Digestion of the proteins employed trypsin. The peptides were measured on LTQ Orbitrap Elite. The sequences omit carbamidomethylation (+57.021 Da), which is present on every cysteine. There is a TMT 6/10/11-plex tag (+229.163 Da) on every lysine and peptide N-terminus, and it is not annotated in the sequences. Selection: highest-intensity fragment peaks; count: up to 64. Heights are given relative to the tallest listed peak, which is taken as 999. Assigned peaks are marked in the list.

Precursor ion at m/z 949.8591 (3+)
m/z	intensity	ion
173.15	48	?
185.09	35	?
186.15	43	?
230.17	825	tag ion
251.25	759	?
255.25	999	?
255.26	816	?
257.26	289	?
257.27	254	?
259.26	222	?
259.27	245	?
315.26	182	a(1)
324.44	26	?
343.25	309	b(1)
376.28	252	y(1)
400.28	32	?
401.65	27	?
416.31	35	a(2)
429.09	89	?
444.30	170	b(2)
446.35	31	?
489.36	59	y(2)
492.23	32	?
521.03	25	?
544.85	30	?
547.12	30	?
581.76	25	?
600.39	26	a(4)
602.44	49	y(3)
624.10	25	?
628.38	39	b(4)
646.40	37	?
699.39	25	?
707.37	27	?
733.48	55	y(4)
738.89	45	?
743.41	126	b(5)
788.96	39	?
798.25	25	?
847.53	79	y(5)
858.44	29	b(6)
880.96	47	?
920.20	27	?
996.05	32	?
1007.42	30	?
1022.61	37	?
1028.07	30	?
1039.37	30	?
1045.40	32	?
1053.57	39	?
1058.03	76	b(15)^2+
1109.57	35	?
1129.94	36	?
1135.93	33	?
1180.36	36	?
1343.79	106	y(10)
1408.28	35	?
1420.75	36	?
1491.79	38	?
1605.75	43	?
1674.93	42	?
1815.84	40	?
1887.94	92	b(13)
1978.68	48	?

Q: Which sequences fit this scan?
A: LTPSN[Deamidated]DECKPSAQLNMLIK - near certain, 98%